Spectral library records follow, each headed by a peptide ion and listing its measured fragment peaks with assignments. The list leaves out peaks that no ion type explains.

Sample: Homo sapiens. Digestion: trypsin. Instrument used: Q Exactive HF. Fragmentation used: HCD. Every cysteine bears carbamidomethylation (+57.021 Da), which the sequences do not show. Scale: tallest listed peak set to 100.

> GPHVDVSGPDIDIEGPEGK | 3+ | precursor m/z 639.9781
'127.086','28' a2
'129.102','20' y1-H2O
'130.086','8' y1-NH3
'147.112','11' y1
'155.081','31' b2
'185.092','8' int PD-CO
'186.123','10' y2-H2O
'187.071','9' int EG
'199.107','8' int PE-CO
'201.123','26' int DI-CO
'204.134','61' y2
'207.124','6' int PH-CO
'209.139','10' int HV-CO
'213.086','63' int PD
'227.102','18' int PE
'229.118','12' int DI
'235.118','9' int PH
'237.134','11' int HV
'266.113','18' int EGP-H2O
'270.108','38' int GPD
'274.129','20' b3-H2O
'284.124','24' int EGP
'292.140','38' b3
'315.166','8' y3-H2O
'333.176','8' y3
'341.144','6' int GPEG
'352.160','8' int HVD
'357.139','12' int SGPD
'363.214','14' a4
'391.208','27' b4
'412.218','8' y4-H2O
'413.166','7' int EGPE
'430.228','47' y4
'441.197','18' int PDID
'449.213','9' int PHVD
'469.239','10' y5-H2O
'481.222','6' b10 2+
'487.250','100' y5
'488.225','14' b5-H2O
'506.234','39' b5
'577.307','17' a6
'598.281','27' y6-H2O
'605.302','31' b6
'616.292','56' y6
'664.339','7' a7
'674.324','10' b7-H2O
'692.334','28' b7
'721.360','9' a8
'729.375','36' y7
'731.344','15' b8-H2O
'749.355','43' b8
'844.402','57' y8
'943.423','6' b10-H2O
'957.487','12' y9
'961.434','46' b10
'1072.513','9' y10
'1189.542','17' b12
Probability correct: 99%